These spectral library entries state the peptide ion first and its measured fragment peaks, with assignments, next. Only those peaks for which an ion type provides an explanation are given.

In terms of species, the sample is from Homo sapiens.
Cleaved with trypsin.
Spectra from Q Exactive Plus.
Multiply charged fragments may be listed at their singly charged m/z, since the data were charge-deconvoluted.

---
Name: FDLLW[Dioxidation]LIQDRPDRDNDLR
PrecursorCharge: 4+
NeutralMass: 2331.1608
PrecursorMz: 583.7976
mz: [120.081,229.118,235.107,242.149,263.102,288.202,394.700,1156.578,1512.744,1625.829,1843.896,1956.983,2070.065,2185.095]
int: [771,40,187,156,219,617,36,92,53,144,545,844,999,803]
label: ["immonium F","DL internal","a(2)","IQ internal","b(2)","y(2)","y(6)++","y(9)","y(12)","y(13)","y(14)","y(15)","y(16)","y(17)"]
Assignment confidence: 85%